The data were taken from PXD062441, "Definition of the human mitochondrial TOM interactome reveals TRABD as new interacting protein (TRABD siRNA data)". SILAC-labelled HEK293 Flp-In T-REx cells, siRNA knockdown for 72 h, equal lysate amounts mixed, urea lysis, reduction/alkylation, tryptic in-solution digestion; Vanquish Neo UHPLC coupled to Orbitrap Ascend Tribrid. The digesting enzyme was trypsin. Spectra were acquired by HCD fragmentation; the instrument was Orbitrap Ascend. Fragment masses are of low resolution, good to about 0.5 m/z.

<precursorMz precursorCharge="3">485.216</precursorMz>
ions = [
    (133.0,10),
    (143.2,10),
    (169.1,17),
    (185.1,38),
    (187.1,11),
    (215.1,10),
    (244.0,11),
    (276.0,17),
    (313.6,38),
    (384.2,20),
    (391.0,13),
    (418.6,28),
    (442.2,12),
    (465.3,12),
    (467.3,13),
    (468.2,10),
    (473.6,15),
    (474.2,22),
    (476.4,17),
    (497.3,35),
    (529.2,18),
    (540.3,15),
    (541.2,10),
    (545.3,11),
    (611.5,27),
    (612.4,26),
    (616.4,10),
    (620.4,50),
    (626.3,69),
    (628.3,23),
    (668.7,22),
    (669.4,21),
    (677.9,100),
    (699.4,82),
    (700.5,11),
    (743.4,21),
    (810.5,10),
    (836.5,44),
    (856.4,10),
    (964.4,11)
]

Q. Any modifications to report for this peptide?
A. Modified: yes (carbamidomethylation on C3 and a heavy SILAC label on R12).

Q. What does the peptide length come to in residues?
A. It contains 12 residues.

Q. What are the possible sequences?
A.
- VDC[Carbamidomethyl]DQHSDIAQR[Label:13C(6)15N(4)] (confidence 0.99)

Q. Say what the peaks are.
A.
185.1 y1
384.2 y3
497.3 y4
699.4 y6
836.5 y7
418.6 y7^2
964.4 y8
540.3 y9^2
620.4 y10^2
677.9 y11^2
215.1 b2
611.5 y10-18^2
626.3 b11-18^2
187.1 a2
700.5 y6+i

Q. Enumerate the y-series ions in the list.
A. y1, y3, y4, y6, y7, y8, y9, y10 and y11.